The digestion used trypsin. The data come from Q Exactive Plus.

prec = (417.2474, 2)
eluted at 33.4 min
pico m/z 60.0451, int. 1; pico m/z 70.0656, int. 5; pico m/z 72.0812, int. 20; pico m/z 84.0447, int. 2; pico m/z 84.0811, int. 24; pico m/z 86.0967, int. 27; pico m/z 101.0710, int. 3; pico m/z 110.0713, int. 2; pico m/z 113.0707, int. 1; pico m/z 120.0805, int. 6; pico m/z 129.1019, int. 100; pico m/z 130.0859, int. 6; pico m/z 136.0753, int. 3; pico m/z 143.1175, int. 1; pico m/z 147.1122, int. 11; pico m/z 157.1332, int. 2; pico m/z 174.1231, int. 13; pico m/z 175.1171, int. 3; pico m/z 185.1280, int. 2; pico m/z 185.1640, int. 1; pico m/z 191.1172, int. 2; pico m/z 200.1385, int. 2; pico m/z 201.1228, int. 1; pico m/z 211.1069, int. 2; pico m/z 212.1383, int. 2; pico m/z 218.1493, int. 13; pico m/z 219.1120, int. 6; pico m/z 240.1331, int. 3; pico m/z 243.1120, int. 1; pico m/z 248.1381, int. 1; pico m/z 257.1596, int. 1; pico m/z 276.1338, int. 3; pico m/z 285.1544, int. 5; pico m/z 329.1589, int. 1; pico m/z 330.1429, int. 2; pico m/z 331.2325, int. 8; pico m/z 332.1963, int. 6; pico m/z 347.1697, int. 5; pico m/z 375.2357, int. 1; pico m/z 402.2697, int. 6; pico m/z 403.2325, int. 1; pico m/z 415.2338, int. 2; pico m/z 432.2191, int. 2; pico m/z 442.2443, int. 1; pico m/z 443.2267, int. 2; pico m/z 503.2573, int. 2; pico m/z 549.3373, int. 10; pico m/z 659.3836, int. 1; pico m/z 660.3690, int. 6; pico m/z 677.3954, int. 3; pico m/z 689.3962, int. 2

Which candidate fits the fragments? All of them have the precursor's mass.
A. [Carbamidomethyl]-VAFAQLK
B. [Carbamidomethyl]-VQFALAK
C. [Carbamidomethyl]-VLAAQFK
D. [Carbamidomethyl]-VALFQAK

The peptide is [Carbamidomethyl]-VQFALAK (B).

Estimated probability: 0.90
Assigned peaks:
147.1122 → y1
218.1493 → y2
331.2325 → y3
402.2697 → y4
549.3373 → y5
677.3954 → y6
285.1544 → b2
432.2191 → b3
503.2573 → b4
130.0859 → y1-NH3
200.1385 → y2-H2O
201.1228 → y2-NH3
660.3690 → y6-NH3
129.1019 → a1
257.1596 → a2
157.1332 → AL-CO internal
185.1280 → AL internal
191.1172 → FA-CO internal
219.1120 → FA internal
248.1381 → QF-CO internal
276.1338 → QF internal
332.1963 → FAL internal
347.1697 → QFA internal
403.2325 → FALA internal
72.0812 → imm(V)
84.0447 → imm(Q-NH3)
84.0811 → imm(K-NH3)
86.0967 → imm(L/I)
101.0710 → imm(Q)
120.0805 → imm(F)